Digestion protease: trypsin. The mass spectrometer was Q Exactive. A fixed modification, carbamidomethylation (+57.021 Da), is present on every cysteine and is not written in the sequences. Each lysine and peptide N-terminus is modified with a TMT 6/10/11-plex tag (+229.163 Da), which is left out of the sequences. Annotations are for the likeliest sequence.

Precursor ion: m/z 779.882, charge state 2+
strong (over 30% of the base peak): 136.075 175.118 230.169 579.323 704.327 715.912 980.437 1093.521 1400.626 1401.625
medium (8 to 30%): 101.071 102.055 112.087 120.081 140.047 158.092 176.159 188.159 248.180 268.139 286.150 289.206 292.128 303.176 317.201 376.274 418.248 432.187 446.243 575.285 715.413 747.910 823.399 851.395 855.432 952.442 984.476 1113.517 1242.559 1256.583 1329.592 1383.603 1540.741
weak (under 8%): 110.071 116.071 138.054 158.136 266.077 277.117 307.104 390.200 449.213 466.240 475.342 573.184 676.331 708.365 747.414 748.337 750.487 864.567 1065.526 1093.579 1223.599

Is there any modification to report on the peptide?
No, none.

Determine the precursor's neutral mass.
1557.749 Da = 2 × (m/z − 1.00728).

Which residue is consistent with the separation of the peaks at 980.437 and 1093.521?
The residue mass of leucine or isoleucine (L/I) is 113.084, which matches the gap of 113.084.

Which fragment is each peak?
230.169 [whole tag], 980.437 [b(6)], 175.118 [y(1)], 136.075 [immonium Y], 1093.521 [b(7)], 704.327 [b(4)], 579.323 [y(4)], 851.395 [b(5)], 855.432 [y(6)], 120.081 [immonium F], 1113.517 [y(8)], 286.150 [y(2)-NH3], 575.285 [b(3)], 446.243 [b(2)], 952.442 [a(6)], 317.201 [b(1)], 984.476 [y(7)], 1242.559 [y(9)], 102.055 [immonium E], 292.128 [internal YQ], 1256.583 [b(8)], 101.071 [immonium Q], 112.087 [immonium R-NH3], 158.092 [y(1)-NH3], 289.206 [a(1)], 303.176 [y(2)], 418.248 [a(2)], 823.399 [a(5)], 676.331 [a(4)], 449.213 [y(3)-NH3], 1065.526 [a(7)], 277.117 [internal EF], 466.240 [y(3)], 708.365 [y(5)], 390.200 [internal FEL]

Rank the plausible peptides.
- SEEEFELYQR, probability 99%